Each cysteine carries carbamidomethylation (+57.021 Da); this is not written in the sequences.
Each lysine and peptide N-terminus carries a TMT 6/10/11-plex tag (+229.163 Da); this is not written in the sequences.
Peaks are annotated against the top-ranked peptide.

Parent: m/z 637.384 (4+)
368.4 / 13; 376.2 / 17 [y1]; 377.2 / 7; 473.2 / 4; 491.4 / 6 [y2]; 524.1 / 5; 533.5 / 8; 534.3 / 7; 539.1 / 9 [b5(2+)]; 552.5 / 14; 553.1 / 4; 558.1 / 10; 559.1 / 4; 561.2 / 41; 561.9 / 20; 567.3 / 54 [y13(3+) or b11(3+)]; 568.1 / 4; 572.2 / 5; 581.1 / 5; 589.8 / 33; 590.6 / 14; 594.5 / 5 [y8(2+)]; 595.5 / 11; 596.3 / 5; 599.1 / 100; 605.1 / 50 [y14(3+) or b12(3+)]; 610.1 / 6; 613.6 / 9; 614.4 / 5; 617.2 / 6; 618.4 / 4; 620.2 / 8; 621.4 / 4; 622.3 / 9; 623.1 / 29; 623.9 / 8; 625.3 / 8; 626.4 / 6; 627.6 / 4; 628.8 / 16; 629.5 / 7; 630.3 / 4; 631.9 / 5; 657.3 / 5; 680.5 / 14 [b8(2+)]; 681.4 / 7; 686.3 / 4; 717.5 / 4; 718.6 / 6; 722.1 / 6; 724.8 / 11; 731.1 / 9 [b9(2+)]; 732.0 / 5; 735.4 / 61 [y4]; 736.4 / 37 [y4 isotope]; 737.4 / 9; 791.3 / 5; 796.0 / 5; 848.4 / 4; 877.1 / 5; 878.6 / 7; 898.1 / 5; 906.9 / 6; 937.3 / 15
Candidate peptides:
1. KFNLDALVTHTLPFDK, 0.95
Calculated mass: 2545.4877 Da
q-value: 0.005
Source protein: All-trans-retinol dehydrogenase [NAD(+)] ADH4 (ADH4, P08319)
Residues: 345-360
Measured neutral mass: 2545.507 Da
Residues whose order the peaks leave open: K1-D5, A6-V8, H10-L12, P13-F14

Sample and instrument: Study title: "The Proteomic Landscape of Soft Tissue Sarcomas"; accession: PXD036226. The origin of the sample is Homo sapiens. Recorded for this sample: material: formalin-fixed paraffin-embedded tumour tissue; clinical group: soft tissue sarcoma; mixed: 10 sarcoma patient samples plus pooled reference; fraction: high-pH fraction 05. Cleavage enzyme: trypsin. For these measurements the instrument was Orbitrap Fusion Lumos and fragmentation was done by CID. Fragment m/z values are accurate only to about 0.5.